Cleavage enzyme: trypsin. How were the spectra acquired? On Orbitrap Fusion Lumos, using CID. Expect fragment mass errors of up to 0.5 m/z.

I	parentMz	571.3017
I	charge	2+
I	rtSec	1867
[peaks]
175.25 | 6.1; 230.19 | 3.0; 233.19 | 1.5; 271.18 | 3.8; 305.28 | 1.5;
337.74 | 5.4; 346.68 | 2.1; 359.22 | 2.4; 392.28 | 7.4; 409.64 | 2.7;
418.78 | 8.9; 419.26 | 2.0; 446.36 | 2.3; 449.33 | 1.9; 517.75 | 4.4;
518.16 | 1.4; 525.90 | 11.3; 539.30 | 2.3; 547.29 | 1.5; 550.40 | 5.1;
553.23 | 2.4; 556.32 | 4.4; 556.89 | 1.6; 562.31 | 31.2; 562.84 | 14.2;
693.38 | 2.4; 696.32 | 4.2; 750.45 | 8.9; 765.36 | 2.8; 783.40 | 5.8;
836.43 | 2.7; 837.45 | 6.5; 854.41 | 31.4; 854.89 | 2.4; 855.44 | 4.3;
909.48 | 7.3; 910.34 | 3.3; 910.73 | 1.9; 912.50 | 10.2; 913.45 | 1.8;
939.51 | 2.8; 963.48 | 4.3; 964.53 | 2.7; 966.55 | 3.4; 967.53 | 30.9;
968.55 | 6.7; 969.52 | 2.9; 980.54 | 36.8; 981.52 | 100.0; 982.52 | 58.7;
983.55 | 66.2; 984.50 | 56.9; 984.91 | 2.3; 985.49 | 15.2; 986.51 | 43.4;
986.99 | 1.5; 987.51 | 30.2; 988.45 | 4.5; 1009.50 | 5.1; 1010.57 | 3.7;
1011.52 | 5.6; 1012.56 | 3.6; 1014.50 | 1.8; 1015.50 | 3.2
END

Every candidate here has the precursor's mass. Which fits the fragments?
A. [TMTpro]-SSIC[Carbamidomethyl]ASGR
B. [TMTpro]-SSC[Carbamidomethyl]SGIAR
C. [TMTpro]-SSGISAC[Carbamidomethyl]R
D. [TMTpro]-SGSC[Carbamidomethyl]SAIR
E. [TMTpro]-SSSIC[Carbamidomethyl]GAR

Best fit: D

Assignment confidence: 99%
Ions assigned:
y1 175.25
y2-NH3 271.18
y3 359.22
b1 392.28
y4 446.36
b2 449.33
p-H2O++ 562.31
y6 693.38
b4 696.32
y7 750.45
b5-H2O 765.36
b5 783.40
b6-H2O 836.43
b6 854.41
a7 939.51
b7 967.53
b7 iso1 968.55